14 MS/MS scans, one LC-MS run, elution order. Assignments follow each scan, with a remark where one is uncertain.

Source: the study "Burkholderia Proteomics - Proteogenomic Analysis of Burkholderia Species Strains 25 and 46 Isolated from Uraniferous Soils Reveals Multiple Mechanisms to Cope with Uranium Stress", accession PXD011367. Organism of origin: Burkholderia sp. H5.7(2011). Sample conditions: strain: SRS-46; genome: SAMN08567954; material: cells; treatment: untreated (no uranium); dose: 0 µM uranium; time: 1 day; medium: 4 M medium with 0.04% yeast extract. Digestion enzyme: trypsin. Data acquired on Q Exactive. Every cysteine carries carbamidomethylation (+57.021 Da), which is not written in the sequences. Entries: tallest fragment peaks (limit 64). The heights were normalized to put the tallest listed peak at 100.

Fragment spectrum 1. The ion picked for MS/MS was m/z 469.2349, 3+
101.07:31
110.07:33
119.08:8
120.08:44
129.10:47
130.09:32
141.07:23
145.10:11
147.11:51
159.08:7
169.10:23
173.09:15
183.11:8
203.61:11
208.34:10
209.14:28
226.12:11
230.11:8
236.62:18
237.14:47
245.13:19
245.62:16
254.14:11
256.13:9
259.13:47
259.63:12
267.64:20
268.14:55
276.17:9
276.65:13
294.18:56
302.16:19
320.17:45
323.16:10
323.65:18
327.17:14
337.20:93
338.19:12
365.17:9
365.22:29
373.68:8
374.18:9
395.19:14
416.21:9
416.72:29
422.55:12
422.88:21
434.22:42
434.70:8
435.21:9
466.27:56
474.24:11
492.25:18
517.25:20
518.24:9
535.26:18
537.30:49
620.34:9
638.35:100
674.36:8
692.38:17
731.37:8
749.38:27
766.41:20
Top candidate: unassigned

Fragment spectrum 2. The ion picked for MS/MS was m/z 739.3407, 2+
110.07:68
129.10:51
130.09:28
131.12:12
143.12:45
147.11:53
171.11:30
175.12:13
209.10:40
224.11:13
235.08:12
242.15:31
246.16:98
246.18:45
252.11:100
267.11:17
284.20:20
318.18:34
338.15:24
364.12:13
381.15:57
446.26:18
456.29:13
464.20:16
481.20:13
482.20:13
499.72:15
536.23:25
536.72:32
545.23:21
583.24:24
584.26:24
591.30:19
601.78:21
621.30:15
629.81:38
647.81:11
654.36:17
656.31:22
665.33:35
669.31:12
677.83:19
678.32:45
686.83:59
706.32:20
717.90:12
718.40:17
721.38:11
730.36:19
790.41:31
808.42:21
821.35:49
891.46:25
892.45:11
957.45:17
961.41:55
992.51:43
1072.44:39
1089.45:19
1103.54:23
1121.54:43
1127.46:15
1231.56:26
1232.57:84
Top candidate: no reliable match

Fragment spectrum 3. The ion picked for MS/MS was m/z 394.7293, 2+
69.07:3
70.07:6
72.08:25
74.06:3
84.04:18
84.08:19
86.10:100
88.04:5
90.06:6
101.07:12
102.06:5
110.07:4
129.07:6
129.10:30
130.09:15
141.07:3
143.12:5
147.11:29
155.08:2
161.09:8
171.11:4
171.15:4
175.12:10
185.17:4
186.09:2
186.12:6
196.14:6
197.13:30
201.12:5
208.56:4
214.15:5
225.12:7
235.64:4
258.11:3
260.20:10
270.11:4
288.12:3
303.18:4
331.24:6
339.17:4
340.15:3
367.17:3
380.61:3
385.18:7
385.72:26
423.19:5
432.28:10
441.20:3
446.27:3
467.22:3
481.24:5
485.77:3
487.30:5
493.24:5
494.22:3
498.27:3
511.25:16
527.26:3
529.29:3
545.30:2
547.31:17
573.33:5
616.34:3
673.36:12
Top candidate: QLDTAIK (confidence 90%)
Residues whose order the peaks leave open: Q1-L2, T4-A5
What each peak is: 147.11 [y(1)+], 260.20 [y(2)+], 432.28 [y(4)+], 547.31 [y(5)+], 129.10 [y(1)-H2O+], 130.09 [y(1)-NH3+], 529.29 [y(5)-H2O+], 225.12 [b(2)-NH3+], 339.17 [b(3)-H2O+], 340.15 [b(3)-NH3+], 441.20 [b(4)-NH3+], 511.25 [b(5)-H2O+], 101.07 [a(1)+], 214.15 [a(2)+], 385.72 [precursor-H2O++], 270.11 [int. DTA-H2O], 288.12 [int. DTA], 74.06 [T immonium], 84.04 [Q-NH3 immonium], 84.08 [K-NH3 immonium], 86.10 [L/I immonium], 88.04 [D immonium]

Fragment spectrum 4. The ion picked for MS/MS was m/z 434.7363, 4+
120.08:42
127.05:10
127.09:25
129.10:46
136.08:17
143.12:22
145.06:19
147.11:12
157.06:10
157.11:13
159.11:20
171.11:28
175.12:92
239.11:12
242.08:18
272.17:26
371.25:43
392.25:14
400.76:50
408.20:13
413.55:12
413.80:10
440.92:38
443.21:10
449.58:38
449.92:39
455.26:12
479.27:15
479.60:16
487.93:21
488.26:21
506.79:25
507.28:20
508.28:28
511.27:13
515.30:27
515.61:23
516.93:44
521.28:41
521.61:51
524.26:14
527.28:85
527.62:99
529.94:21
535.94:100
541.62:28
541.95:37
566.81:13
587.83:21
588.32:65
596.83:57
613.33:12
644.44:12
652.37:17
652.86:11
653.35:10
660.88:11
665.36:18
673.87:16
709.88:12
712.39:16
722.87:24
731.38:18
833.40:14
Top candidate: none found

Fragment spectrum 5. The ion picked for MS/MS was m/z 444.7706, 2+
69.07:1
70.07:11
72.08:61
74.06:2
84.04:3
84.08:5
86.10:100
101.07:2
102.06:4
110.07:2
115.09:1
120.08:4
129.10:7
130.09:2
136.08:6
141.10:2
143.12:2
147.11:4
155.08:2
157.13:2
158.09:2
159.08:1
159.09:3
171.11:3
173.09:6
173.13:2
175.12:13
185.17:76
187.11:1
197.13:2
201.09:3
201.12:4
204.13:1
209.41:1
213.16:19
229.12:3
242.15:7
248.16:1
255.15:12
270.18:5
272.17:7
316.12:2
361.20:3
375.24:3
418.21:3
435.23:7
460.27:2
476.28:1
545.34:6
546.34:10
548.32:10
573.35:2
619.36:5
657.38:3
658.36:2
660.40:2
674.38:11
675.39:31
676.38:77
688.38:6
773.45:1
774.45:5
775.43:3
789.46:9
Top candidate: VLGALYPR (confidence 98%)
Residues whose order the peaks leave open: none
What each peak is: 175.12 [y(1)+], 272.17 [y(2)+], 435.23 [y(3)+], 548.32 [y(4)+], 619.36 [y(5)+], 676.38 [y(6)+], 789.46 [y(7)+], 213.16 [b(2)+], 270.18 [b(3)+], 158.09 [y(1)-NH3+], 255.15 [y(2)-NH3+], 418.21 [y(3)-NH3+], 185.17 [a(2)+], 143.12 [int. LG-CO], 171.11 [int. LG], 242.15 [int. LGA], 70.07 [P immonium], 72.08 [V immonium], 86.10 [L/I immonium], 136.08 [Y immonium]
Further peaks fit a co-eluting peptide: LVEGLSIR, charge 2, m/z 443.77; its peaks: 375.24 [y(3)+], 545.34 [y(5)+], 674.38 [y(6)+], 773.45 [y(7)+]

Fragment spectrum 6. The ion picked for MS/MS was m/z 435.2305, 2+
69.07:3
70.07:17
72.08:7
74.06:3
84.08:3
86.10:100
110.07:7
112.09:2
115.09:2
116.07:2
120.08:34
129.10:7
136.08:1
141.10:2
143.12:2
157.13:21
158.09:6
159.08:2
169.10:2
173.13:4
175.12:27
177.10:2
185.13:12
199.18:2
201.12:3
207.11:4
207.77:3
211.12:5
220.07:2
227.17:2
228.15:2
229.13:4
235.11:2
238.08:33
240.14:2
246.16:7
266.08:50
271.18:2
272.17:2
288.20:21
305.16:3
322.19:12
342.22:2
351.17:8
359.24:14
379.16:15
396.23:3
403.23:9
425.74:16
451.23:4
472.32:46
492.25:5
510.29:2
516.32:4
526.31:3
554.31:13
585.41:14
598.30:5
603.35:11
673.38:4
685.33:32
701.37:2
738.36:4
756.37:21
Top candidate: IASFEFR (confidence 80%) or LASFEFR (confidence 15%)
What each peak is, assuming the first: 175.12 [y(1)+], 322.19 [y(2)+], 451.23 [y(3)+], 598.30 [y(4)+], 685.33 [y(5)+], 756.37 [y(6)+], 185.13 [b(2)+], 158.09 [y(1)-NH3+], 305.16 [y(2)-NH3+], 738.36 [y(6)-H2O+], 157.13 [a(2)+], 159.08 [int. AS], 207.11 [int. SF-CO], 235.11 [int. SF], 86.10 [L/I immonium], 112.09 [R-NH3 immonium], 120.08 [F immonium]

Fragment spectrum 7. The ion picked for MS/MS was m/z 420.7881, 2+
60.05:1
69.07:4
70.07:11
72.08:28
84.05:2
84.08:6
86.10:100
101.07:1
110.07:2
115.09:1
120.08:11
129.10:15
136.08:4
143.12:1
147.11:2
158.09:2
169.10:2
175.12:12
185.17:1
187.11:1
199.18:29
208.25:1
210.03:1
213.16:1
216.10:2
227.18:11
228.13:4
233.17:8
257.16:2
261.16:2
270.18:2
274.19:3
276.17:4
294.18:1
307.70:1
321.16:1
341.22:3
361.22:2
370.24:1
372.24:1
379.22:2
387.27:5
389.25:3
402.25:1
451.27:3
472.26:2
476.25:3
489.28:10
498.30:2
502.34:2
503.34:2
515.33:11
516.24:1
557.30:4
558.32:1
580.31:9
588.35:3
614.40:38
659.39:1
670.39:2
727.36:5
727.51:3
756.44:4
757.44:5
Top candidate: LIVQLVR (confidence 80%) or something unlisted (confidence 20%)
What each peak is: 175.12 [y(1)+], 274.19 [y(2)+], 387.27 [y(3)+], 515.33 [y(4)+], 614.40 [y(5)+], 307.70 [y(5)++], 227.18 [b(2)+], 158.09 [y(1)-NH3+], 257.16 [y(2)-NH3+], 370.24 [y(3)-NH3+], 498.30 [y(4)-NH3+], 199.18 [a(2)+], 185.17 [int. IV-CO], 213.16 [int. IV], 228.13 [int. VQ], 341.22 [int. IVQ], 72.08 [V immonium], 84.05 [Q-NH3 immonium], 86.10 [L/I immonium], 101.07 [Q immonium]

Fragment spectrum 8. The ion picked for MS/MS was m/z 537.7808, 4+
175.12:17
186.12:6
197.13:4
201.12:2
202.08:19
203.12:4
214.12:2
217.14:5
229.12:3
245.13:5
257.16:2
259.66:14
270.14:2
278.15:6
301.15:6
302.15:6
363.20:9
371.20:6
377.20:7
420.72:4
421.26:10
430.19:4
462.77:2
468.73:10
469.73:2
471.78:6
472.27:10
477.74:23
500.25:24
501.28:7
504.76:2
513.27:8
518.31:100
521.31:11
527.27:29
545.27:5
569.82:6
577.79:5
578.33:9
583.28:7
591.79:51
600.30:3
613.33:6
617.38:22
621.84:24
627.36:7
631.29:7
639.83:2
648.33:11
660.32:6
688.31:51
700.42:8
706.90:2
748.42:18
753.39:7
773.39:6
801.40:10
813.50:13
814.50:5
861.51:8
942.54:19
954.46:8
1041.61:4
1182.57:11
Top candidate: none found

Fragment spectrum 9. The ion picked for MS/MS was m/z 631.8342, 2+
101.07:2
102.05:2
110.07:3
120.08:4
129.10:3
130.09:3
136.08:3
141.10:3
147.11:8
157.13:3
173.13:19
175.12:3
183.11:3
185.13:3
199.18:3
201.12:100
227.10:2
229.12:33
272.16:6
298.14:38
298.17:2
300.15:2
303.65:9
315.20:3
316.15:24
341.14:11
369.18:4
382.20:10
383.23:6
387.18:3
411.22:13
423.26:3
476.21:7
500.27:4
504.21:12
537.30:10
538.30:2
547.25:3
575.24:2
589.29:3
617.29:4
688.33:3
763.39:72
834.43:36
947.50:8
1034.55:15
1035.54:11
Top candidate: VESALTAMRER (confidence 40%) or something unlisted (confidence 60%)
What each peak is: 175.12 [y(1)+], 763.39 [y(6)+], 382.20 [y(6)++], 947.50 [y(8)+], 1034.55 [y(9)+], 229.12 [b(2)+], 316.15 [b(3)+], 387.18 [b(4)+], 500.27 [b(5)+], 298.14 [b(3)-H2O+], 369.18 [b(4)-H2O+], 201.12 [a(2)+], 157.13 [int. AL-CO], 185.13 [int. AL], 272.16 [int. SAL], 102.05 [E immonium]

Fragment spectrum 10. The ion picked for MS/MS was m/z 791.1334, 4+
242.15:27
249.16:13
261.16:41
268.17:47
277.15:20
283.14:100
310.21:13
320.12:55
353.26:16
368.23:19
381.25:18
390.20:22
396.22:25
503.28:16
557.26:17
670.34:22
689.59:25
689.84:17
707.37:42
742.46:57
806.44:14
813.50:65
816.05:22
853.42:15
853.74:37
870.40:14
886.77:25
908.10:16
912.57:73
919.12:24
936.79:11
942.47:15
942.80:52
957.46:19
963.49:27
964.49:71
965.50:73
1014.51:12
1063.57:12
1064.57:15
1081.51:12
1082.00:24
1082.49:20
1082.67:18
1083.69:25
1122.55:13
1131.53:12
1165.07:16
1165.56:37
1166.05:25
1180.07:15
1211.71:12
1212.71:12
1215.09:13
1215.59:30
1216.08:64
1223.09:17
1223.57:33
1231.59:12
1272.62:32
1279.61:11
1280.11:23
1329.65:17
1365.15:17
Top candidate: no peptide assigned

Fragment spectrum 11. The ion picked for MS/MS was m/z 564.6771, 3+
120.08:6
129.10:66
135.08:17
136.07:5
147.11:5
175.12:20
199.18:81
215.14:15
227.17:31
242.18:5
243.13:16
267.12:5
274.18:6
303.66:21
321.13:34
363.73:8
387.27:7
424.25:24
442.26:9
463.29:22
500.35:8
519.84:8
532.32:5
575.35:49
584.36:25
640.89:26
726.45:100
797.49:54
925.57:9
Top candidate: not identified

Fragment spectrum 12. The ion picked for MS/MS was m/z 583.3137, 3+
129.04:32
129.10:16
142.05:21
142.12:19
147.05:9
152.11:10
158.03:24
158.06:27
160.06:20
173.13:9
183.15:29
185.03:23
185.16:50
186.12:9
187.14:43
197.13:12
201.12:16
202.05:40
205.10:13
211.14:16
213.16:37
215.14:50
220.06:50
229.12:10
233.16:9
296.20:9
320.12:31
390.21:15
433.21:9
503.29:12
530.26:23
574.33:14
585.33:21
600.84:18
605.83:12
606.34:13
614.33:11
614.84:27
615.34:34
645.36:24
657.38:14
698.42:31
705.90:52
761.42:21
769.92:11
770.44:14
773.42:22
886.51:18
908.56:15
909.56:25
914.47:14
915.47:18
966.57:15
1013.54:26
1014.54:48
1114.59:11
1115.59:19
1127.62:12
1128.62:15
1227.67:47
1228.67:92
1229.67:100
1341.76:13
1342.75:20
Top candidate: unassigned

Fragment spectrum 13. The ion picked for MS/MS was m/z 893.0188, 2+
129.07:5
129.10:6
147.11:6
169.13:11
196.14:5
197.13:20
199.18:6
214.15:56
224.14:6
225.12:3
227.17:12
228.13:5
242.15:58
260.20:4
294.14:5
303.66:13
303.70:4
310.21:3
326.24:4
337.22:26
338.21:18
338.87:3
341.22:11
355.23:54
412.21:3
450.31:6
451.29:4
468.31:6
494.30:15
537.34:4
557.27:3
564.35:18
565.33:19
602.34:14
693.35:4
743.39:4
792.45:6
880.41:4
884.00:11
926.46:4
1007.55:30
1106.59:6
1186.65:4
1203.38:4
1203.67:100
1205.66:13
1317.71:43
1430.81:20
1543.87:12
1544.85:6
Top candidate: AVALIETRMARELALK (confidence 65%) or something unlisted (confidence 35%)
What each peak is: 147.11 [y(1)+], 260.20 [y(2)+], 1317.71 [y(11)+], 1430.81 [y(12)+], 1543.87 [y(13)+], 242.15 [b(3)+], 355.23 [b(4)+], 468.31 [b(5)+], 129.10 [y(1)-H2O+], 224.14 [b(3)-H2O+], 337.22 [b(4)-H2O+], 450.31 [b(5)-H2O+], 214.15 [a(3)+], 884.00 [precursor-H2O++], 199.18 [int. LI-CO], 227.17 [int. LI]

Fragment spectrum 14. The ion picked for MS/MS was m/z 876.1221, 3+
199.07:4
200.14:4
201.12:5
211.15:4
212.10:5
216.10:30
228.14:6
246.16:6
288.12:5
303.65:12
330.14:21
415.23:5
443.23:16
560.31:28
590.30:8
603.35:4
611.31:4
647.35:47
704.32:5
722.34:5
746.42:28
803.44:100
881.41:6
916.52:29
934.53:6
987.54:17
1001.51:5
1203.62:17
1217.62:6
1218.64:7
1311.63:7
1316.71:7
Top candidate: unknown